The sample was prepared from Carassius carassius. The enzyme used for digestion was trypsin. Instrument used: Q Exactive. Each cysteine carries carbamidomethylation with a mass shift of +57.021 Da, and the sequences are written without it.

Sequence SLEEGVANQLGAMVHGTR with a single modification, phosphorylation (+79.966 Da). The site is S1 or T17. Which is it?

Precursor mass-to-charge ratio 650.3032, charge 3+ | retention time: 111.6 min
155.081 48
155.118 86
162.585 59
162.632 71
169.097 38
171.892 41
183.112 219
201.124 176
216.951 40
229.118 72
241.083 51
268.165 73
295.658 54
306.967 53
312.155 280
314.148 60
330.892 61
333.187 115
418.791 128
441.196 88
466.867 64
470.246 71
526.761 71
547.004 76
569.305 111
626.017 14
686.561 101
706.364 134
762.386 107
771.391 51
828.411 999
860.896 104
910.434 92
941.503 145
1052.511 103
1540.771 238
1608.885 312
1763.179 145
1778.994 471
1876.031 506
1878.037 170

The modification sits at S1, so the peptide is S[+79.9663]LEEGVANQLGAMVHGTR. The evidence from y_3 at 333.187, y_8 at 828.411 and y_9 at 941.503 fits S1 and not T17.

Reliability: 0.99
Ion assignments: {"828.411": "y_8", "312.155": "b_3-H3PO4", "183.112": "b_2-H3PO4", "941.503": "y_9", "333.187": "y_3", "441.196": "b_4-H3PO4", "470.246": "y_4", "314.148": "internal ANQ", "771.391": "y_7"}